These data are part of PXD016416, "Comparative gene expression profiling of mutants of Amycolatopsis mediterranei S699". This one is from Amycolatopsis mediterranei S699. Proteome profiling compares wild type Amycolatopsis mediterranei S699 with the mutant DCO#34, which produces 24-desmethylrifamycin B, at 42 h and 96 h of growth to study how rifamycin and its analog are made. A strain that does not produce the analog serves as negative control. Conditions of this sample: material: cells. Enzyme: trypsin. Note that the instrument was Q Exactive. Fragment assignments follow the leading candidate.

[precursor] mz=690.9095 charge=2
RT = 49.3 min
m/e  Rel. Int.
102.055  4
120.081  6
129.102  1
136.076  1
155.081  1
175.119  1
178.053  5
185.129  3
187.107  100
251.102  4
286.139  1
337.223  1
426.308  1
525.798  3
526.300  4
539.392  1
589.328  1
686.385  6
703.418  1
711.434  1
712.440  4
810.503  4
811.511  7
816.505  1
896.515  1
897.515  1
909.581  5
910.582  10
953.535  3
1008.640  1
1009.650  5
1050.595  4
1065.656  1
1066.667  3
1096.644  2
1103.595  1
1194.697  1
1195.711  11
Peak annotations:
y2	187.11
b9	909.58
b8	810.50
imm E	102.06
int. LA	185.13
b5	539.39
b10	1008.64
int. LGD	286.14
b4	426.31
b11	1065.66
b7	711.43
b12	1194.70
Proposed peptide: KLLALGDVVVGEPA
Estimated probability: 99%
Other candidates: none
Intensity explained: 58%
Bonds covered: 8 of 13
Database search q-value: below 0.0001
Protein match: Peptidase M16 (RAM_05845, A0A9R0NSA7)
Stretches of unproven order: K1-A4, G6-D7, P13-A14